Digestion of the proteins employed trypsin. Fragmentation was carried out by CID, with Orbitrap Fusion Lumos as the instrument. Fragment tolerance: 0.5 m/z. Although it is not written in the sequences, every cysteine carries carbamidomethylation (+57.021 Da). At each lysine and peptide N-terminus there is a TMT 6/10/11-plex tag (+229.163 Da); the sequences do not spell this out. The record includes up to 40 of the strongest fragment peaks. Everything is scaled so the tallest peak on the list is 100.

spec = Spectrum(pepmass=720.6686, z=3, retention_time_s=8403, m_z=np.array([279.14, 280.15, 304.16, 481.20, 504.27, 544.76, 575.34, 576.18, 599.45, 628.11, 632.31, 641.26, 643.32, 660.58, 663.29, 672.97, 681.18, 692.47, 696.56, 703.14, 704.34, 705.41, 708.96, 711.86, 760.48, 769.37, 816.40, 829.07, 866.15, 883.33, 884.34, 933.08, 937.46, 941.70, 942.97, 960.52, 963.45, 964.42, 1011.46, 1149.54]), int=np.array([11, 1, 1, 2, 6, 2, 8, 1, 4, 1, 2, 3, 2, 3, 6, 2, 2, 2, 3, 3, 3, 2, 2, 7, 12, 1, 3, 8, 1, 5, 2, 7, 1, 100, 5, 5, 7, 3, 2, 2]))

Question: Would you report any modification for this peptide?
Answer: Nope.

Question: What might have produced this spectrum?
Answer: QAEEEFWQNQHPQPY
Conf.: 0.99

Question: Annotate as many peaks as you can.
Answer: 279.14 y2, 504.27 y4, 641.26 y5, 769.37 y6, 883.33 y7, 1011.46 y8, 599.45 y9(2+), 816.40 b5, 963.45 b6, 1149.54 b7, 575.34 b7(2+), 696.56 b9(2+), 760.48 b10(2+), 829.07 b11(2+), 941.70 b13(2+), 884.34 y7 iso1, 964.42 b6 iso1

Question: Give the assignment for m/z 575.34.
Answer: Peak m/z 575.34 -> b7(2+): the first 7 residues (QAEEEFW), charge 2+.

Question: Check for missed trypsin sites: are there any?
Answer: The peptide contains none.

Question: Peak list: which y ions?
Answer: y2, y4, y5, y6, y7, y8 and y9.

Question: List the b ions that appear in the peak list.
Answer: b5, b6, b7, b9, b10, b11 and b13.